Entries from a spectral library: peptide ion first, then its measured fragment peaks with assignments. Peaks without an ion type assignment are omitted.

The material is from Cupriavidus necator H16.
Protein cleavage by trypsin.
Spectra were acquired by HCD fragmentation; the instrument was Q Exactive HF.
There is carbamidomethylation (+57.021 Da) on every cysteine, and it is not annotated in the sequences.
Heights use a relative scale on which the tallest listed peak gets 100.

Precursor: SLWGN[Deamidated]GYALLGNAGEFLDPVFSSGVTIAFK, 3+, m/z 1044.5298
1252.696 <100> "y12"
1056.573 <62> "y10"
1367.723 <47> "y13"
909.505 <38> "y9"
626.850 <27> "y12++"
365.218 <24> "y3"
822.471 <20> "y8"
735.445 <14> "y7"
579.351 <14> "y5"
1480.805 <13> "y14"
286.177 <11> "int(TIA)"
1155.646 <11> "y11"
1076.543 <11> "b10"
294.181 <11> "y2"
963.455 <10> "b9"
945.443 <10> "b9-H2O"
344.197 <9> "int(PVF)"
258.108 <9> "int(AGE)"
376.187 <8> "int(FLD)"
1880.895 <8> "b18 isotope"
1318.640 <7> "b13"
779.334 <7> "b7"
1487.698 <7> "b15-H2O isotope"
1627.865 <7> "y15"
478.303 <6> "y4"
312.155 <6> "int(DPV)"
832.362 <6> "b8-H2O"
431.229 <6> "int(PVFS)"
1486.706 <6> "b15-H2O"
444.222 <6> "b4"
1879.893 <6> "b18"
Estimated confidence: probable, 95%

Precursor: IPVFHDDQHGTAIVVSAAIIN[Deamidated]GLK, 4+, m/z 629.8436
716.354 <100> "b13++"
659.812 <96> "b12++"
765.889 <77> "b14++"
545.329 <67> "y5"
432.245 <55> "y4"
729.450 <53> "y7"
658.413 <44> "y6"
887.520 <40> "y9"
849.933 <31> "b16-H2O++"
650.807 <28> "b12-H2O++"
317.218 <21> "y3"
800.487 <21> "y8"
815.423 <16> "b15++"
624.294 <16> "b11++"
885.453 <9> "b17-H2O++"
230.113 <8> "int(GTA)"
858.938 <8> "b16++"
268.165 <8> "int(TAI-H2O)"
615.289 <8> "b11-H2O++"
824.396 <8> "b7"
707.346 <7> "b13-H2O++"
986.588 <7> "y10"
286.140 <6> "int(IN[Deamidated]G)"
211.144 <6> "b2"
414.234 <5> "y4-H2O"
929.977 <5> "b18++"
573.771 <5> "b10++"
343.198 <4> "int(GTAI)"
185.128 <4> "int(AI)"
869.508 <4> "y9-H2O"
260.197 <4> "y2"
399.224 <4> "int(IIN[Deamidated]G)"
219.150 <4> "int(VF-CO)"
1089.514 <4> "b9"
757.383 <4> "b14-NH3++"
756.882 <3> "b14-H2O++"
415.216 <3> "y4-NH3"
457.279 <3> "b4"
310.213 <3> "b3"
197.129 <3> "int(PV)"
329.710 <3> "y6++"
187.108 <3> "int(VS)"
258.145 <3> "int(VSA)"
183.149 <3> "a2"
256.166 <3> "int(AAI)"
894.462 <2> "b17++"
1318.618 <2> "b12"
952.455 <2> "b8"
545.256 <2> "b9++"
247.144 <2> "int(VF)"
240.134 <2> "int(VSA-H2O)"
329.181 <2> "int(VSAA)"
1431.697 <2> "b13"
594.341 <2> "b5"
572.961 <2> "b16+++"
286.176 <2> "int(TAI)"
Estimated confidence: confident, 99%